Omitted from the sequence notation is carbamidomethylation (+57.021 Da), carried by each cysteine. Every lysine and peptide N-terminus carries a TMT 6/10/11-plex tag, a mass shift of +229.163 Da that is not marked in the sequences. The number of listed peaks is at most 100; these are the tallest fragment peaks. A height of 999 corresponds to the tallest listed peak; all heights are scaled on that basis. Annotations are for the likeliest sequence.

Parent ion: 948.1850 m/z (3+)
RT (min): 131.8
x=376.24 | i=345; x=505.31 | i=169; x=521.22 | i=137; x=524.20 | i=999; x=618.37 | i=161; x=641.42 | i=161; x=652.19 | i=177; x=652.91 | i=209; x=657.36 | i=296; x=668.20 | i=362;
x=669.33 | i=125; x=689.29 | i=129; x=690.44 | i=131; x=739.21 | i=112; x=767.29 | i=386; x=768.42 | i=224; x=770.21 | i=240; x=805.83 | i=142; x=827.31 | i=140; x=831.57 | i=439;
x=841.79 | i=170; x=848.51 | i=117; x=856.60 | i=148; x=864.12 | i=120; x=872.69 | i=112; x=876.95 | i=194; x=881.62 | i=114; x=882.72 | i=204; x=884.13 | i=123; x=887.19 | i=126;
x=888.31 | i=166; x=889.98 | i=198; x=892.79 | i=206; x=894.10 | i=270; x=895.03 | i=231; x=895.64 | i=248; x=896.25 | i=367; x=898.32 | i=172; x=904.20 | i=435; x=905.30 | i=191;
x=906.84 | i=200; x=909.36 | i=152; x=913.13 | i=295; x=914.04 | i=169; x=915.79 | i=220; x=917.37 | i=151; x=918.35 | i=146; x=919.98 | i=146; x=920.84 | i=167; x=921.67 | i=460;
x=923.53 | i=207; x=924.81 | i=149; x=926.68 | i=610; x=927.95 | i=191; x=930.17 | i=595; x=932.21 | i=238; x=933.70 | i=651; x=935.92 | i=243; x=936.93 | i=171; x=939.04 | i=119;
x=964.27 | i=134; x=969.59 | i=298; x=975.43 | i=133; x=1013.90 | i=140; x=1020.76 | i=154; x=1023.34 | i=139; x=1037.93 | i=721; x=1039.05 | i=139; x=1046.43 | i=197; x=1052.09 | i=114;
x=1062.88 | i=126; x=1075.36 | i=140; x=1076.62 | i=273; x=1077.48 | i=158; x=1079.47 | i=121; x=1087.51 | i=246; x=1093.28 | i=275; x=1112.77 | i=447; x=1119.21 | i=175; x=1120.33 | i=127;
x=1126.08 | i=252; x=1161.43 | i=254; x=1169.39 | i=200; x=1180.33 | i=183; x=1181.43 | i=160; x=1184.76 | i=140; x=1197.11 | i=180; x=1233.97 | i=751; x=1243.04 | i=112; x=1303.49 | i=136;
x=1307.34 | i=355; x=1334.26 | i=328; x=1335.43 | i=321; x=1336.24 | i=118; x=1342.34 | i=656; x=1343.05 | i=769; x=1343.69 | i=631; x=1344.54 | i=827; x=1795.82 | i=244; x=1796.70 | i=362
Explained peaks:
mz,ion
376.24,y1
505.31,y2
618.37,y3
689.29,y4
1046.43,y5
1303.49,y8
831.57,y11^2
896.25,y12^2
969.59,y13^2
1037.93,y14^2
1087.51,y15^2
521.22,b3
668.20,b4
767.29,b5
904.20,b6
1180.33,b8
641.42,b9^2
770.21,b11^2
1795.82,b14
898.32,b14^2
1112.77,b16^2
1169.39,b17^2
1233.97,b18^2
1161.43,y6 or y16^2
669.33,b4 M+1
768.42,b5 M+1
905.30,b6 M+1
1181.43,b8 M+1
Sequence: GYAFVHFETQEAADKAIEK as its M+1 isotope (prob. 0.99)
Modifications: only the fixed ones | Molecular formula: C122[13C]12H204N27[15N]3O37 | Calculated monoisotopic mass: 2840.5317 Da | Intensity explained: 31%

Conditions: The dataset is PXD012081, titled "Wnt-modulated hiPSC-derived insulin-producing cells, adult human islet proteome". The sample originates from Homo sapiens. Sample conditions: run type: fraction series; material: hiPSC-derived pancreatic endocrine cells and adult pancreatic islets (mixed in TMT pool); extract: basic pH reversed-phase peptide fraction. Digestion: trypsin. The instrument in this experiment was Orbitrap Fusion; ions were fragmented by CID. Low-resolution MS/MS; allow 0.5 m/z on fragment masses.